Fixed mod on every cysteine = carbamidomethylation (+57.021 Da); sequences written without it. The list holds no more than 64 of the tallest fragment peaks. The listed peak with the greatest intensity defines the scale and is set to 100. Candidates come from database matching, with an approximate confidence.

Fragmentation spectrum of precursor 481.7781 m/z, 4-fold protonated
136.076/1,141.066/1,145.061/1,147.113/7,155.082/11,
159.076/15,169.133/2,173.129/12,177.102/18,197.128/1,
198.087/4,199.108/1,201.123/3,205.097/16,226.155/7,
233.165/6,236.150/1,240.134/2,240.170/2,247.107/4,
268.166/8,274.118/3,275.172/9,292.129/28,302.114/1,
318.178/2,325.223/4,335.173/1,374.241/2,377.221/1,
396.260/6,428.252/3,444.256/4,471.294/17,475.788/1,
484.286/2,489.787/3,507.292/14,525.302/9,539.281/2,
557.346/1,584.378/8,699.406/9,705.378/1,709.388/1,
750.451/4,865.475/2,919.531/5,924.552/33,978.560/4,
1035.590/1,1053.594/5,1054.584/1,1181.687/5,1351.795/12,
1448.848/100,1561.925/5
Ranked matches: {"ASGFLPGIKEPKDLPVGAK": "99%"}
Modifications: none | Formula: C89H146N22O25 | Error: +0.2 ppm | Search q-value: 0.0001 | Protein match: Putative nucleic-acid-binding protein (NVIE_020320, A0A060HI82) | Precursor neutral mass: 1923.083 Da | Order taken from the database: A1-S2, G3-F4, G7-I8, P11-K12, G17-A18
Fragment ions: 1448.848 -> y(14), 924.552 -> y(9), 292.129 -> internal SGF, 177.102 -> internal GF-CO, 471.294 -> y(5), 205.097 -> internal GF, 159.076 -> b(2), 1351.795 -> y(13), 155.082 -> internal PG, 699.406 -> y(7), 275.172 -> y(3), 525.302 -> internal PGIKE, 584.378 -> y(6), 268.166 -> internal LPG, 226.155 -> internal PK, 147.113 -> y(1), 396.260 -> internal PGIK, 1561.925 -> y(15), 1053.594 -> y(10), 1181.687 -> y(11), 198.087 -> b(3)-H2O, 428.252 -> internal GIKE, 201.123 -> y(2)-NH3, 274.118 -> internal SGF-H2O, 374.241 -> y(4), 169.133 -> internal PV-CO, 141.066 -> b(2)-H2O, 1035.590 -> y(10)-H2O, 145.061 -> internal SG, 197.128 -> internal PV, 236.150 -> y(5)(2+)

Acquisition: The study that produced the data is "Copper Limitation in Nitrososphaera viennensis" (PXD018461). The sample originates from Nitrososphaera viennensis EN76. Sample details: strain: EN76; material: cells; treatment: copper limitation (TETA chelator); time: 13 days; extract: TRIzol protein extract. Digestion of the proteins employed trypsin. Data were collected on Q Exactive Plus. Processing: isotope clusters collapsed and converted to charge 1; other peaks left as measured.